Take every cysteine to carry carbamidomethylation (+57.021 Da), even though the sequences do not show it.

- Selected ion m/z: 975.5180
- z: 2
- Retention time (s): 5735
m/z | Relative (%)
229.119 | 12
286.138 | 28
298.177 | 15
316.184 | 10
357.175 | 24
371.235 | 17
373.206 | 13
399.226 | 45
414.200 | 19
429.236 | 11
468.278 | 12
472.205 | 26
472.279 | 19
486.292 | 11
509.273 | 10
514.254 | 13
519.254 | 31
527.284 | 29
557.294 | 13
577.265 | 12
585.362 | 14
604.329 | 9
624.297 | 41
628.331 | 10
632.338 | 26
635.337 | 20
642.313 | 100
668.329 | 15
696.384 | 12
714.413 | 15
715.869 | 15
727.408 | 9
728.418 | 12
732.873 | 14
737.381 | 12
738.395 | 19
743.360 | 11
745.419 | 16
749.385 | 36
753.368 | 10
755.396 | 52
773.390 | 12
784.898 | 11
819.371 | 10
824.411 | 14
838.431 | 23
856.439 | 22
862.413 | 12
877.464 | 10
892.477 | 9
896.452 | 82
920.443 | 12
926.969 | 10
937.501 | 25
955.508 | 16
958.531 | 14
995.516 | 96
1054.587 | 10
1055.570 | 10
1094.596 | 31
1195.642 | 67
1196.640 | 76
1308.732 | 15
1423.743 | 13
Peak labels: 472.279 is y4; 635.337 is y5 +Y; 749.385 is y6 +N; 896.452 is y7 +F; 995.516 is y8 +V; 1094.596 is y9 +V; 1195.642 is y10 +T; 1308.732 is y11 +I; 1423.743 is y12 +D; 286.138 is b3 +GLD; 399.226 is b4 +I; 527.284 is b5 +Q; 642.313 is b6 +D; 755.396 is b7 +I; 856.439 is b8 +T; 955.508 is b9 +V; 1054.587 is b10 +V; 509.273 is b5-H2O; 624.297 is b6-H2O; 737.381 is b7-H2O; 838.431 is b8-H2O; 937.501 is b9-H2O; 229.119 is internal LD; 429.236 is internal DITV; 472.205 is internal DIQD; 1196.640 is y10 13C
Proposed peptides:
1. GLDIQDITVVFNYDLPK (0.50)
2. GIDIQDITVVFNYDLPK (0.50)
The I/L forms fit the peaks equally well.

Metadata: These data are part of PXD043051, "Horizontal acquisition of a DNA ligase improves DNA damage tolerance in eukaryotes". Sample: Adineta vaga. Sample details: material: whole animal soluble protein extract. The protease used was trypsin. Acquisition instrument: timsTOF Pro.